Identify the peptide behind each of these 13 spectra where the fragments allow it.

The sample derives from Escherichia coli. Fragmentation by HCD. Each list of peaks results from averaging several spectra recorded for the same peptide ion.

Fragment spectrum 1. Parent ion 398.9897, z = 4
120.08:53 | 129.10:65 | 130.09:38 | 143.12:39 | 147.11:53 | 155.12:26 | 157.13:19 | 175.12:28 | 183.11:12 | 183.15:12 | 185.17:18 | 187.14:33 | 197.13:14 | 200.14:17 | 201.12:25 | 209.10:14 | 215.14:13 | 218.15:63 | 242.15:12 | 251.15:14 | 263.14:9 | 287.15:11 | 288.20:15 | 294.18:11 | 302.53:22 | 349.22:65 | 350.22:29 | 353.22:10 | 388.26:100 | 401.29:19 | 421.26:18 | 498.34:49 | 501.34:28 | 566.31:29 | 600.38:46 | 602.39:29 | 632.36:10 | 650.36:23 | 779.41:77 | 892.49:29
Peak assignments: y1 at 147.11; y2 at 218.15; y4 at 388.26; y5 at 501.34; y6 at 602.39; b3 at 350.22; b4 at 421.26; b6 at 650.36; b7 at 779.41; b8 at 892.49; y1-H2O at 129.10; y1-NH3 at 130.09; y2-H2O at 200.14; y2-NH3 at 201.12; b6-H2O at 632.36; a2 at 185.17; TL-CO internal at 187.14; TL-H2O internal at 197.13; HA internal at 209.10; TL internal at 215.14; GLA internal at 242.15; LH internal at 251.15
Proposed peptide: VLHATQELVTLGLAK
Estimated confidence: very strong, 99%
Other possibilities: n/a
Mods: none | Matched intensity: 60% | Source protein: NADP-dependent malic enzyme (maeB, P76558) | Location: 455-469

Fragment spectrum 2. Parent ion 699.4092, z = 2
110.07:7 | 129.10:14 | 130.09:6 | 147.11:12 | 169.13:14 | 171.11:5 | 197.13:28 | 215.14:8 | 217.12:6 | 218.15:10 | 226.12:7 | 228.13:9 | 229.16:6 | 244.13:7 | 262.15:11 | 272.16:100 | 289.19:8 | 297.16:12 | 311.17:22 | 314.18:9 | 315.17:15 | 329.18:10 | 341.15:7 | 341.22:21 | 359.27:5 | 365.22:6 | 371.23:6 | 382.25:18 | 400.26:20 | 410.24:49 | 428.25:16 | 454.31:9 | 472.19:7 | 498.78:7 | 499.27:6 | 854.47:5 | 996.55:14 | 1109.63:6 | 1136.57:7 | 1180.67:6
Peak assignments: y1 at 147.11; y2 at 218.15; y3 at 289.19; b2 at 228.13; b7 at 854.47; b9 at 996.55; b9++ at 498.78; b10 at 1109.63; b11 at 1180.67; y1-H2O at 129.10; y1-NH3 at 130.09; y3-NH3 at 272.16
Proposed peptide: VQRELLDAAIAAK
Estimated confidence: very strong, 99%
Other possibilities: n/a
Mods: none | Matched intensity: 36% | Source protein: Chaperone protein HscA (hscA, P0A6Z1) | Location: 263-275

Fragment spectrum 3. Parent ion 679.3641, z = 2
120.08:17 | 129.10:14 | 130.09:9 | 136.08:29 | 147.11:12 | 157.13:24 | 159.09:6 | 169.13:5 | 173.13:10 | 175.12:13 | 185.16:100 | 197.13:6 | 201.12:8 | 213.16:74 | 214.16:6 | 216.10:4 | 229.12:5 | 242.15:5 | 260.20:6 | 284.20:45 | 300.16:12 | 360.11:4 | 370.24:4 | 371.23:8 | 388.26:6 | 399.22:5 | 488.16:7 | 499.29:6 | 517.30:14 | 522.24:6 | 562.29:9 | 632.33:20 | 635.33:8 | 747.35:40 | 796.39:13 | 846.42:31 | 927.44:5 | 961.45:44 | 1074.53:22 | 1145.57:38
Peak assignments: y1 at 147.11; y2 at 260.20; y3 at 388.26; y4 at 517.30; y5 at 632.33; y6 at 747.35; y7 at 846.42; y8 at 961.45; y9 at 1074.53; y10 at 1145.57; b2 at 213.16; b3 at 284.20; y1-H2O at 129.10; y1-NH3 at 130.09; y3-H2O at 370.24; y3-NH3 at 371.23; y4-H2O at 499.29; a2 at 185.16; ID-CO internal at 201.12; ID internal at 229.12; QL internal at 242.15; AID internal at 300.16; N[+0.9840]DE internal at 360.11; AIDV internal at 399.22; N[+0.9840]DEQ internal at 488.16; b2 M+1 at 214.16
Proposed peptide: VIAIDVN[+0.9840]DEQLK
Estimated confidence: very strong, 99%
Other possibilities: n/a
Mods: deamidation on N7 | Matched intensity: 78% | Source protein: Alcohol dehydrogenase, propanol-preferring (adhP, P39451) | Location: 189-200

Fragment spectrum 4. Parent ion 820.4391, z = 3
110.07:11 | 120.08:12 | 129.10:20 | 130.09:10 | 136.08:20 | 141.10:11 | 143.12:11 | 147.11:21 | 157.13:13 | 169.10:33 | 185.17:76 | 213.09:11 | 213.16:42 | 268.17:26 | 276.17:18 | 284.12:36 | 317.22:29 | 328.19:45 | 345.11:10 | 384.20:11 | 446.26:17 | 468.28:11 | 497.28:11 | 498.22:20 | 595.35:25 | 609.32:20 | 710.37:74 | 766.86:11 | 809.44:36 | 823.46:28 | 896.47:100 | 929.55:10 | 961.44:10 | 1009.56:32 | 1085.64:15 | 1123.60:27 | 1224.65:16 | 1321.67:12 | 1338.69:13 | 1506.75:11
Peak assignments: y1 at 147.11; y3 at 317.22; y4 at 446.26; y7 at 809.44; y8 at 896.47; y9 at 1009.56; y10 at 1123.60; y11 at 1224.65; y12 at 1338.69; b2 at 213.16; b3 at 328.19; b6 at 595.35; b7 at 710.37; b8 at 823.46; y1-H2O at 129.10; y1-NH3 at 130.09; y12-NH3 at 1321.67; y14-NH3 at 1506.75; a2 at 185.17; PA-CO internal at 141.10; PA internal at 169.10; DP internal at 213.09; PAV internal at 268.17; DPA internal at 284.12; immonium Y at 136.08
Proposed peptide: VLDPAVDIINANTNLSVTYEGIK
Estimated confidence: very strong, 99%
Other possibilities: n/a
Mods: none | Matched intensity: 80%

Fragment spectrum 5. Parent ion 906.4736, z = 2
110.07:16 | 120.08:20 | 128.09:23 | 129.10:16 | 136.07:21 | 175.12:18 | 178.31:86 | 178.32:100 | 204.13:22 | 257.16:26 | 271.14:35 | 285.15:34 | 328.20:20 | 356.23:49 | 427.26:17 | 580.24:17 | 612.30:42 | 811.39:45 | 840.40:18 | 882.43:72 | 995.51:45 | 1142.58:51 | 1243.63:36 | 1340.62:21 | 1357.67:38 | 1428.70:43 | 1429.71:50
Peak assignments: y2 at 204.13; y6 at 612.30; y8 at 811.39; y9 at 882.43; y10 at 995.51; y11 at 1142.58; y12 at 1243.63; y13 at 1357.67; y14 at 1428.70; b4 at 271.14; a2 at 129.10; GGGI internal at 285.15; immonium H at 110.07; immonium F at 120.08; y14 M+1 at 1429.71
Proposed peptide: VGGGIANTFIAAQGHDVGK
Estimated confidence: very strong, 99%
Other possibilities: n/a
Mods: none | Matched intensity: 58% | Source protein: Phosphoglycerate kinase (pgk, P0A799) | Location: 213-231

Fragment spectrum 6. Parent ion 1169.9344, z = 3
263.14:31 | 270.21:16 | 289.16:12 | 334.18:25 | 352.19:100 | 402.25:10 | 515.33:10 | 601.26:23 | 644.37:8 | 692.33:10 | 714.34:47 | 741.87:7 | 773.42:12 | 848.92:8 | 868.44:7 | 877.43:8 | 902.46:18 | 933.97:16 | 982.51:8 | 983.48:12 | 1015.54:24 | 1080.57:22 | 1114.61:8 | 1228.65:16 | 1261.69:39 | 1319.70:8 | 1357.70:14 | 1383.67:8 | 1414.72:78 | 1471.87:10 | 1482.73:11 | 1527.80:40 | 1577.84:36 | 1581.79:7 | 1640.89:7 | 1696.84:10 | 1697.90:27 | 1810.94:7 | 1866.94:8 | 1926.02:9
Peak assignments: y2 at 289.16; y3 at 402.25; y4 at 515.33; y5 at 644.37; y6 at 773.42; y7 at 902.46; y8 at 1015.54; y9 at 1114.61; b5 at 601.26; b6 at 714.34; b10 at 1080.57; b13 at 1383.67; b13++ at 692.33; b14 at 1482.73; b14++ at 741.87; b15 at 1581.79; b16++ at 848.92; b18 at 1866.94; b18++ at 933.97
Proposed peptide: VRDDDIPGLVMDGVVDLGIIGEN[+0.9840]VLEEELLNR
Estimated confidence: very strong, 99%
Other possibilities: n/a
Mods: deamidation on N23 | Matched intensity: 35% | Source protein: ATP phosphoribosyltransferase (hisG, P60757) | Location: 53-84

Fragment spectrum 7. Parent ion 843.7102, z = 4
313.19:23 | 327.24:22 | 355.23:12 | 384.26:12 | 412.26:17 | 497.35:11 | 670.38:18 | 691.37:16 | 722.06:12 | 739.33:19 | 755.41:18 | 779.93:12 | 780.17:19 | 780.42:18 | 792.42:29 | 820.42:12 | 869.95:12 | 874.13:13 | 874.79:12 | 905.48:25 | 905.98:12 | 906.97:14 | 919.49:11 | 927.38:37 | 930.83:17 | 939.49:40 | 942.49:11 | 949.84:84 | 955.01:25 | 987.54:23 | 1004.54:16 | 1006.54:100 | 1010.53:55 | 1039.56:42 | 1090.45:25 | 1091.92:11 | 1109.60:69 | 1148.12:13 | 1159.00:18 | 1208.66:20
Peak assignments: y6 at 691.37; y7 at 792.42; y8 at 939.49; y9 at 1010.53; y10 at 1109.60; y11 at 1208.66; y17++ at 906.97; y18++ at 942.49; y22++ at 1148.12; y25+++ at 874.13; y27+++ at 930.83; y28+++ at 949.84; y29+++ at 987.54; y30+++ at 1006.54; y31+++ at 1039.56; y31++++ at 779.93; b4 at 355.23; b5 at 412.26; b23+++ at 722.06; a4 at 327.24; a5 at 384.26; GVVG internal at 313.19; y31++++ M+1 at 780.17; y31++++ M+2 at 780.42
Proposed peptide: VGVVGIGGLGHMGIKLAHAMGAHVVAFTTSEAKR
Estimated confidence: strong, 90%
Other possibilities: n/a
Mods: none | Matched intensity: 71% | Source protein: Aldehyde reductase YahK (yahK, P75691) | Location: 178-211

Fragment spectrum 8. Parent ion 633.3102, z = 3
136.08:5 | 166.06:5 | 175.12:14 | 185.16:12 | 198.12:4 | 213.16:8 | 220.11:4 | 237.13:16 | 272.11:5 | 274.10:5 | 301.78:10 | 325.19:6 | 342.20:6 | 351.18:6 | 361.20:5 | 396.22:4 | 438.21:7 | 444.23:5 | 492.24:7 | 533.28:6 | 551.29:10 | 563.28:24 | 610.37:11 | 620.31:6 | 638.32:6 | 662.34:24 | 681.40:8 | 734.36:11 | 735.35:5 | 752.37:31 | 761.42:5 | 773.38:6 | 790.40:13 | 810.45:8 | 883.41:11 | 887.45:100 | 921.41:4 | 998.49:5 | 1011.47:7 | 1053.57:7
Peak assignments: y1 at 175.12; y2 at 361.20; y3 at 492.24; y4 at 563.28; y5 at 662.34; y6 at 790.40; y7 at 887.45; y7++ at 444.23; b2 at 237.13; b3 at 351.18; b4 at 438.21; b5 at 551.29; b6 at 638.32; b7 at 752.37; b8 at 883.41; b9 at 1011.47; y6-NH3 at 773.38; y8-NH3 at 998.49; b5-H2O at 533.28; b6-H2O at 620.31; b7-H2O at 734.36; PQV internal at 325.19; PQVA internal at 396.22; b7-H2O M+1 at 735.35
Proposed peptide: VHNSLSNMQPQVAMWR
Estimated confidence: very strong, 99%
Other possibilities: n/a
Mods: none | Matched intensity: 76% | Source protein: Outer membrane protein assembly factor BamA (bamA, P0A940) | Location: 532-547

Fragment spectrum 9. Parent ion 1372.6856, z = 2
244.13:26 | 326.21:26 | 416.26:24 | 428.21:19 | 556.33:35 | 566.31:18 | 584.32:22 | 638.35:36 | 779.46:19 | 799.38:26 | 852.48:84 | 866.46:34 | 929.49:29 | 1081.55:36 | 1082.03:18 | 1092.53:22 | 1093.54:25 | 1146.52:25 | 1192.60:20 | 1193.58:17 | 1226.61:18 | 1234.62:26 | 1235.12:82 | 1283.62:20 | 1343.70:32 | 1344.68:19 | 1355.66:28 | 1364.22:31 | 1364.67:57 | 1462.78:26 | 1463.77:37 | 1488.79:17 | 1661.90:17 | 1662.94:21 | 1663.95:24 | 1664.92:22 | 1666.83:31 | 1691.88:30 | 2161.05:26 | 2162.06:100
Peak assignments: y3 at 416.26; y8 at 929.49; y9 at 1092.53; y13 at 1462.78; y20 at 2161.05; b5 at 584.32; b5-H2O at 566.31; a5 at 556.33; precursor-NH3++ at 1364.22; y9 M+1 at 1093.54; y13 M+1 at 1463.77
Proposed peptide: VLFSHPGSNDLDATVVYGVNQDQLR
Estimated confidence: weak, 60%
Other possibilities: none of these (weak, 40%)

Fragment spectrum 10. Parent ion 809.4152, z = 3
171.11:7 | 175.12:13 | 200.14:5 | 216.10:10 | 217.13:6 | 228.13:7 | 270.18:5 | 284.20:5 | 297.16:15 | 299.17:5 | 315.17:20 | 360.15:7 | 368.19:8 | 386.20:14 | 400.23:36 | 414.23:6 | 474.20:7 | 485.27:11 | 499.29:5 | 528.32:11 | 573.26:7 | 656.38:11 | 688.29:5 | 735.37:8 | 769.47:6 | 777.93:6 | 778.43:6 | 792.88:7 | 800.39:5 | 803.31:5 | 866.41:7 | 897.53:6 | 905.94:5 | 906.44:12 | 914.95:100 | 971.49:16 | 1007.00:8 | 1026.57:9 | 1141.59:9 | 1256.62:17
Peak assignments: y1 at 175.12; y3 at 400.23; y4 at 528.32; y5 at 656.38; y6 at 769.47; y7 at 897.53; y8 at 1026.57; y9 at 1141.59; y10 at 1256.62; y12++ at 735.37; y13++ at 792.88; y14++ at 866.41; y15++ at 914.95; y16++ at 971.49; y17++ at 1007.00; b3 at 315.17; b4 at 414.23; b5 at 485.27; y15-H2O++ at 905.94; y15-NH3++ at 906.44; b3-H2O at 297.16; VA internal at 171.11; QV-CO internal at 200.14; SQ internal at 216.10; QV internal at 228.13; VAI internal at 284.20; QVA internal at 299.17; PFD internal at 360.15; SQVA internal at 386.20; PFDN internal at 474.20; PFDNV internal at 573.26; PFDNVD internal at 688.29
Proposed peptide: VSQVAIPFDNVDDEQIQKPQR
Estimated confidence: very strong, 99%
Other possibilities: n/a
Mods: none | Matched intensity: 90% | Source protein: Magnesium-transporting ATPase, P-type 1 (mgtA, P0ABB8) | Location: 739-759

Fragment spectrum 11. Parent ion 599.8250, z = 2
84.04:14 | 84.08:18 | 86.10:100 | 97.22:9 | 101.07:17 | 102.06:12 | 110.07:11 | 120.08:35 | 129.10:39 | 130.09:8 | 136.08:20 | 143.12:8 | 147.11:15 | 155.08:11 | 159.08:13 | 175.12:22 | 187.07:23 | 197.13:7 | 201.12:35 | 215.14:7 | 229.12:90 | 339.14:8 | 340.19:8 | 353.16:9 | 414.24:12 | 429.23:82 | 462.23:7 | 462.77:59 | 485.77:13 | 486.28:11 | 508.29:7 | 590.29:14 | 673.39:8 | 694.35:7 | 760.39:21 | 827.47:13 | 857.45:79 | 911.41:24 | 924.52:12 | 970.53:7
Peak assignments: y1 at 175.12; y4 at 462.23; y5 at 590.29; y7 at 760.39; y8 at 857.45; y8++ at 429.23; y9 at 970.53; y9++ at 485.77; b2 at 229.12; a2 at 201.12; PG internal at 155.08; ELP internal at 340.19; immonium E-H2O at 84.04; immonium L/I at 86.10; immonium Q at 101.07; immonium E at 102.06
Proposed peptide: VELPGIQDTAR
Estimated confidence: very strong, 99%
Other possibilities: n/a
Mods: none | Matched intensity: 58% | Source protein: Protein translocase subunit SecD (secD, P0AG90) | Location: 258-268

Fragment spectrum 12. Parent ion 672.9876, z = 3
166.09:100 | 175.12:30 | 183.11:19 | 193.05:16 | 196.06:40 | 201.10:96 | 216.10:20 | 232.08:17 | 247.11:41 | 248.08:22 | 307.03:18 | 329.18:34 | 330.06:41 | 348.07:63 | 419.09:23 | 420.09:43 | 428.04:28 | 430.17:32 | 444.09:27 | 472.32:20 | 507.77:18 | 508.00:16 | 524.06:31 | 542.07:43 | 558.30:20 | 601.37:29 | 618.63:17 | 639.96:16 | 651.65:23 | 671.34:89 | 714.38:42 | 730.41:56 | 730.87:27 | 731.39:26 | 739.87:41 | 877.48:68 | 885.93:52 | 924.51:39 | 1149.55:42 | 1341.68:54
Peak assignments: y1 at 175.12; y4 at 472.32; y5 at 601.37; y6 at 730.41; y7 at 877.48; y8++ at 507.77; y9++ at 558.30; y11 at 1341.68; y11++ at 671.34; y12++ at 739.87; y14++ at 885.93; y15+++ at 639.96; b2 at 247.11; y12-H2O++ at 730.87; b2-CH4SO at 183.11; precursor-CH4SO+++ at 651.65; YEH internal at 430.17
Proposed peptide: VM[+15.9949]YEHPETHFEELALR
Estimated confidence: very strong, 99%
Other possibilities: n/a
Mods: oxidation on M2 | Matched intensity: 43% | Source protein: Bifunctional aldehyde-alcohol dehydrogenase AdhE (adhE, P0A9Q7) | Location: 557-572

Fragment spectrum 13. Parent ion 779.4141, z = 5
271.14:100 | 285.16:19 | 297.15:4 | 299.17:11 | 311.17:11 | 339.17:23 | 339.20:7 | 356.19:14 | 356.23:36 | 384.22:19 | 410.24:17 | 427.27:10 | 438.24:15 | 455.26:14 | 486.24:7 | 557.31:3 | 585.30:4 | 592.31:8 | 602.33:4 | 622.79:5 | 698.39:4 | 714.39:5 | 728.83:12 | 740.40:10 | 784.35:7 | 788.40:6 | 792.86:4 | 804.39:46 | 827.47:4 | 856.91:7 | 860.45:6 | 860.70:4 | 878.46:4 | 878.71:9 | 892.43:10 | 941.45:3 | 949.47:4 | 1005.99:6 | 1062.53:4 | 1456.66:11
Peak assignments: y5 at 592.31; y7 at 804.39; y8 at 941.45; y11++ at 622.79; y13 at 1456.66; y13++ at 728.83; y14++ at 792.86; y15++ at 856.91; y16++ at 892.43; y18++ at 1005.99; y19++ at 1062.53; b3 at 271.14; b4 at 384.22; b5 at 455.26; b6 at 602.33; y7-CH4SO at 740.40; y14-NH3++ at 784.35; b5-NH3 at 438.24; b6-NH3 at 585.30; b7-NH3 at 698.39; a4 at 356.23; a5 at 427.27; GNL internal at 285.16; NLA internal at 299.17; GNLA internal at 356.19
Proposed peptide: VGNLAFLDVTGRIAQTLLNLAKQPDAMTHPDGM[+15.9949]QIK
Estimated confidence: strong, 90%
Other possibilities: n/a
Mods: oxidation on M33 | Matched intensity: 77% | Source protein: DNA-binding transcriptional dual regulator CRP (crp, P0ACJ8) | Location: 132-167